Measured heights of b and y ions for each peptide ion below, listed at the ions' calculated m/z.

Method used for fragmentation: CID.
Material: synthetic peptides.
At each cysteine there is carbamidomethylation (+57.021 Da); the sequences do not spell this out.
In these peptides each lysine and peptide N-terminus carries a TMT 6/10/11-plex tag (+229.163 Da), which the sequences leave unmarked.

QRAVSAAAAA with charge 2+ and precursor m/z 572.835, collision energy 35
386.237 | 2.0 "b5++"
421.756 | 7.0 "b6++"
457.274 | 36.0 "b7++"
492.793 | 97.0 "b8++"
514.330 | 14.0 "b2"
528.312 | 100.0 "b9++"
684.435 | 3.0 "b4"
771.467 | 2.0 "b5"
842.505 | 4.0 "b6"
913.542 | 8.0 "b7"
984.579 | 12.0 "b8"

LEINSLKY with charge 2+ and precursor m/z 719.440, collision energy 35
343.254 | 11.0 "b1"
472.297 | 28.0 "b2"
539.339 | 15.0 "y2"
585.381 | 12.0 "b3"
628.903 | 100.0 "b7++"
652.423 | 6.0 "y3"
699.424 | 9.0 "b4"
739.455 | 8.0 "y4"
786.456 | 7.0 "b5"
853.498 | 23.0 "y5"
899.540 | 8.0 "b6"
966.582 | 20.0 "y6"
1095.625 | 21.0 "y7"

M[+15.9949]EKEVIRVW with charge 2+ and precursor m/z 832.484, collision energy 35
377.206 | 3.1 "b1"
460.267 | 28.1 "y3"
496.778 | 4.7 "b4++"
506.248 | 10.9 "b2"
546.312 | 3.1 "b5++"
573.351 | 18.8 "y4"
579.863 | 50.0 "y7++"
602.854 | 14.1 "b6++"
644.385 | 15.6 "y8++"
672.419 | 84.4 "y5"
680.905 | 89.1 "b7++"
730.439 | 100.0 "b8++"
863.506 | 6.2 "b3"
992.549 | 31.2 "b4"
1091.617 | 10.9 "b5"
1158.720 | 29.7 "y7"
1204.701 | 12.5 "b6"
1287.762 | 12.5 "y8"

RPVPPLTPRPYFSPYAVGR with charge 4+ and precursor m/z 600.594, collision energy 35
175.119 | 4.5 "y1"
193.639 | 4.5 "b1++"
283.158 | 4.5 "y5++"
291.700 | 13.6 "b3++"
331.209 | 54.5 "y3"
340.226 | 25.0 "b4++"
375.201 | 9.1 "y7++"
386.271 | 15.9 "b1"
388.753 | 27.3 "b5++"
402.246 | 27.3 "y4"
415.266 | 43.2 "b9+++"
445.295 | 20.5 "b6++"
447.617 | 2.3 "b10+++"
448.735 | 2.3 "y8++"
483.324 | 4.5 "b2"
495.819 | 27.3 "b7++"
501.971 | 11.4 "b11+++"
530.267 | 11.4 "y9++"
541.960 | 27.3 "y14+++"
544.345 | 4.5 "b8++"
550.994 | 18.2 "b12+++"
565.309 | 75.0 "y5"
574.310 | 45.5 "y15+++"
578.793 | 15.9 "y10++"
580.005 | 75.0 "b13+++"
582.393 | 15.9 "b3"
606.661 | 13.6 "y16+++"
612.356 | 50.0 "b14+++"
622.395 | 4.5 "b9++"
662.362 | 68.2 "y6"
666.710 | 61.4 "b15+++"
670.922 | 6.8 "b10++"
672.035 | 4.5 "y18+++"
679.445 | 2.3 "b4"
690.389 | 79.5 "b16+++"
705.370 | 40.9 "y12++"
723.412 | 15.9 "b17+++"
742.419 | 11.4 "b18+++"
749.394 | 63.6 "y7"
752.453 | 6.8 "b11++"
755.894 | 34.1 "y13++"
776.498 | 2.3 "b5"
812.436 | 20.5 "y14++"
825.988 | 9.1 "b12++"
860.962 | 100.0 "y15++"
869.504 | 38.6 "b13++"
889.582 | 6.8 "b6"
896.462 | 13.6 "y8"
909.489 | 81.8 "y16++"
990.630 | 4.5 "b7"
999.562 | 18.2 "b15++"
1007.549 | 15.9 "y18++"
1035.080 | 22.7 "b16++"
1059.526 | 2.3 "y9"
1156.579 | 25.0 "y10"

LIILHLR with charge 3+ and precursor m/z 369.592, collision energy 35
175.119 | 8.0 "y1"
213.135 | 37.0 "y3++"
269.677 | 28.0 "y4++"
288.203 | 39.0 "y2"
326.219 | 9.0 "y5++"
343.254 | 8.0 "b1"
410.286 | 17.0 "b5++"
425.262 | 100.0 "y3"
456.338 | 65.0 "b2"
466.828 | 3.0 "b6++"
538.346 | 46.0 "y4"
569.422 | 79.0 "b3"
651.430 | 3.0 "y5"
682.506 | 24.0 "b4"